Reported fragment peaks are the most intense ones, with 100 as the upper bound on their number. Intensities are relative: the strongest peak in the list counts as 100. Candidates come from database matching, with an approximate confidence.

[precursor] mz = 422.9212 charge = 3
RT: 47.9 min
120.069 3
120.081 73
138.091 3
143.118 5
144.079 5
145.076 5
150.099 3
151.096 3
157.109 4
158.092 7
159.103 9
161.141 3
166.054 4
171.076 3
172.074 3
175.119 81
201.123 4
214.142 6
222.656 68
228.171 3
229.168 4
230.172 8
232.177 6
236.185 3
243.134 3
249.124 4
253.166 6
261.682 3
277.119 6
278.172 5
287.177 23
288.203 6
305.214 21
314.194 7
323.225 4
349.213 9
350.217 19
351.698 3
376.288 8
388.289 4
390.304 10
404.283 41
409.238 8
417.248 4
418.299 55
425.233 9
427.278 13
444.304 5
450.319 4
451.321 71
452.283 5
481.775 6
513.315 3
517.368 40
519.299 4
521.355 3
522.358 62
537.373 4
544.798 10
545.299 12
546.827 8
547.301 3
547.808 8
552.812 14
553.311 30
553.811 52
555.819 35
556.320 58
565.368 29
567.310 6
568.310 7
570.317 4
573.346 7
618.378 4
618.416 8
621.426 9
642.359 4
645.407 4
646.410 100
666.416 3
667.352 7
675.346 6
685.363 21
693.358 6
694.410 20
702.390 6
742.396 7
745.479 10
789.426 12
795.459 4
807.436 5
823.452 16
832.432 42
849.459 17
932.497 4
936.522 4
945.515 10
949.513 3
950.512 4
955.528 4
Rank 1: [+304.2071]-FLEELRR
Reliability: 99%
Formula: C51[13C]7H96N14[15N]2O15
Error: +0.1 ppm
Backbone bonds with an ion: 5 of 6
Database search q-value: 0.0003
Protein: Coiled-coil domain containing 92B (Ccdc92b, Q5SUE3)
Residues: 148-154
Observed mass: 1265.742 Da
Ions assigned:
immonium F 120.081
y1-H2O 157.109
y1-NH3 158.092
y1 175.119
y3-NH3++ 214.142
y3++ 222.656
y4-H2O++ 278.172
y4++ 287.177
intact tag 305.214
y2-NH3 314.194
y5++ 351.698
prec-NH3+++ 417.248
y3-NH3 427.278
y3 444.304
b1 452.283
a2 537.373
b6++ 546.827
y4-NH3 556.320
b2 565.368
y4 573.346
a3 666.416
y5-NH3 685.363
b3 694.410
y5 702.390
a4 795.459
b4 823.452

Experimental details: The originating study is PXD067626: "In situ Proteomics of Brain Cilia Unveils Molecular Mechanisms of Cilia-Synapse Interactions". The biological material was derived from Mus musculus. Digestion enzyme: trypsin. Fragmentation mode: HCD.